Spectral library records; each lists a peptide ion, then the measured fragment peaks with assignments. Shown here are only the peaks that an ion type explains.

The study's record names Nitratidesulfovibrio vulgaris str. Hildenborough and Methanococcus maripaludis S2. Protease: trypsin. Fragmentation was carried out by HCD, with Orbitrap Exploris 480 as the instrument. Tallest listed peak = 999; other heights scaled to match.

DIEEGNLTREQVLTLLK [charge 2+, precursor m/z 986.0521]
129.103,749(y1-H2O) 130.087,396(y1-NH3) 147.113,833(y1) 201.124,524(a2) 215.140,198(internal LT) 229.119,306(b2) 260.198,999(y2) 358.162,220(b3) 373.282,527(y3) 474.331,685(y4)
587.415,316(y5) 643.306,643(b11^2) 684.330,179(b12-NH3^2) 692.842,826(b12^2) 742.946,301(y13^2) 749.384,248(b13^2) 790.904,617(b14-H2O^2) 791.403,655(b14-H2O^2 iso1) 799.910,479(b14^2) 807.468,282(y14^2)
847.443,190(b15-H2O^2) 847.945,239(b15-NH3^2) 928.535,349(y16^2) 977.046,266(precursor-H2O^2) 977.539,784(precursor-NH3^2) 1028.503,227(b9) 1157.553,252(b10) 1285.605,445(b11) 1384.680,512(b12) 1497.761,394(b13)
1581.791,174(b14-NH3) 1598.818,306(b14) 1824.979,196(b16)
Confidence: near certain, 99%

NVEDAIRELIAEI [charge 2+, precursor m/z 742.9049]
102.055,161(imm(E)) 132.102,181(y1) 173.093,192(internal AE-CO) 185.129,86(internal AI) 186.124,999(a2) 201.088,642(internal AE) 214.120,392(b2) 243.135,665(y2-H2O) 261.146,127(y2) 314.174,109(y3-H2O)
332.183,132(y3) 343.163,90(b3) 464.232,293(b8^2) 520.775,123(b9^2) 529.228,82(b5) 577.315,63(b10^2) 798.415,73(b7) 843.499,170(y7) 927.458,453(b8) 956.582,97(y8)
1023.512,69(b9-NH3) 1027.615,130(y9) 1040.542,844(b9) 1125.627,280(y10-NH3) 1142.646,279(y10) 1153.626,846(b10) 1196.670,119(a11) 1207.635,67(b11-NH3) 1224.659,643(b11) 1253.674,88(y11-H2O)
1271.692,731(y11) 1353.703,250(b12)
Confidence: near certain, 99%

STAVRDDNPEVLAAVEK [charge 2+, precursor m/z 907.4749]
129.103,341(y1-H2O) 130.087,127(y1-NH3) 147.113,391(y1) 258.146,349(y2-H2O) 276.156,558(y2) 375.225,462(y3) 446.263,504(y4) 517.300,421(y5) 543.249,558(b10^2) 584.276,106(b11-NH3^2)
592.783,999(b11^2) 649.325,704(b12^2) 676.336,101(b13-NH3^2) 684.844,691(b13^2) 720.362,283(b14^2) 729.455,102(y7) 745.350,465(b7) 859.393,391(b8) 898.469,219(precursor-H2O^2) 898.966,331(precursor-NH3^2)
955.549,152(y9) 1069.595,206(y10) 1085.490,480(b10) 1184.563,622(b11) 1297.643,366(b12) 1368.682,347(b13) 1439.718,427(b14) 1510.799,99(a15) 1538.790,336(b15) 1667.833,178(b16)
Confidence: near certain, 99%

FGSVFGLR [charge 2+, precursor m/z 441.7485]
120.081,999(imm(F)) 158.093,13(y1-NH3) 159.113,85(internal SV-CO) 175.120,69(y1) 177.103,134(a2) 187.108,24(internal SV) 205.098,248(b2) 246.652,16(y4^2) 264.135,17(a3) 271.178,14(y2-NH3)
274.120,99(b3-H2O) 288.205,13(y2) 292.130,119(b3) 328.202,27(y3-NH3) 330.695,17(y6-H2O^2) 359.207,33(y7-H2O^2) 373.188,29(b4-H2O) 432.743,24(precursor-H2O^2) 475.269,58(y4-NH3) 492.295,663(y4)
591.364,199(y5) 660.383,21(y6-H2O) 678.396,455(y6) 717.408,98(y7-H2O) 735.418,738(y7)
Confidence: near certain, 99%